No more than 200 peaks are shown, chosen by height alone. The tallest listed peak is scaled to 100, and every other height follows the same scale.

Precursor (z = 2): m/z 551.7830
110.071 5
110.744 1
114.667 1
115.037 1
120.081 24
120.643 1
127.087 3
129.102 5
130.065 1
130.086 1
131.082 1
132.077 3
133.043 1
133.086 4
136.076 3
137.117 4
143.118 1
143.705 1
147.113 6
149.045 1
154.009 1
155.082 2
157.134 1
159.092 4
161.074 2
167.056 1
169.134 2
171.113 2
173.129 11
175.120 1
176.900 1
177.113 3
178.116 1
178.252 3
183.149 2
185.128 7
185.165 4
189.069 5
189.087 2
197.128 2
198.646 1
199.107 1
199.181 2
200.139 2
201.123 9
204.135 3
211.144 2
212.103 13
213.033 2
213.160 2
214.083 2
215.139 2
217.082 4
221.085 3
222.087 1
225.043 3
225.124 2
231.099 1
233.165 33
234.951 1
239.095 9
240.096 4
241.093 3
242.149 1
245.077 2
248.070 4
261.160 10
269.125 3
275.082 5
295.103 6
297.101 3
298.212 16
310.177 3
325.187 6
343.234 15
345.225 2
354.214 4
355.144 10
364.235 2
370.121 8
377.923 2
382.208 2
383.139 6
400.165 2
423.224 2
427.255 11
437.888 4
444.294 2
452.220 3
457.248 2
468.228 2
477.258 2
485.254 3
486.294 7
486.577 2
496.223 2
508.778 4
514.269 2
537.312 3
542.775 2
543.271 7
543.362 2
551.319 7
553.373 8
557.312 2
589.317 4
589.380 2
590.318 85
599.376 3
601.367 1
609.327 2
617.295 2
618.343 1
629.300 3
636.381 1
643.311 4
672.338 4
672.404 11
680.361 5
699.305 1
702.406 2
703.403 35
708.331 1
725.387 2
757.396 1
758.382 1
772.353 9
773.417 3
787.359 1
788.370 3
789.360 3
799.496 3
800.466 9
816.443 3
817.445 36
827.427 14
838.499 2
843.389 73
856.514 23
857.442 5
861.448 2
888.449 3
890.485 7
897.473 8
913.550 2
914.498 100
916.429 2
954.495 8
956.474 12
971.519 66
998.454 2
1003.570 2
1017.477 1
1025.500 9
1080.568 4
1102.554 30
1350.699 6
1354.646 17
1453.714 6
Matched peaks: 127.087 int. GP-CO | 136.076 imm Y | 155.082 int. GP | 161.074 a(2) | 185.128 y(1) | 189.069 b(2) | 212.103 int. PN | 269.125 int. GPN | 298.212 y(2) | 325.187 int. PNI | 382.208 int. GPNI | 383.139 b(4)-NH3 | 400.165 b(4) | 427.255 y(3) | 477.258 y(8)-H2O^2 | 496.223 b(5)-NH3 | 542.775 prec-H2O^2 | 543.271 prec-NH3^2 | 590.318 y(4) | 617.295 int. PNIYE | 703.403 y(5) | 817.445 y(6) | 897.473 y(7)-NH3 | 914.498 y(7) | 954.495 y(8)-NH3 | 971.519 y(8) | 1102.554 prec
Assignment: MGPNIYELR[Label:13C(6)15N(4)]
Match confidence: 0.99
Close rivals: n/a
Modified residues: a heavy SILAC label on R9
Error: -0.2 ppm
Matched intensity: 43%
Backbone bonds with an ion: 8 of 8
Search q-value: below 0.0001
From protein: Protein NipSnap homolog 1 (NIPSNAP1, Q9BPW8)
Location: 180-188
Protein's organism: Homo sapiens
Stretches of unproven order: none

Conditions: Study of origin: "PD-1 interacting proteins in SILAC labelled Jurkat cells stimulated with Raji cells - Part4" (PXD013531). Biological source: Homo sapiens. Conditions of this sample: strain: Jurkat T cells with heavy-labelled Raji B cells; material: PD-1-OST affinity-purified complexes from cell lysate; extract: Strep-Tactin affinity purification. Proteins were subjected to digestion with trypsin. Note that the instrument was Orbitrap Fusion Lumos. Note that fragments of known charge are reported as if singly charged.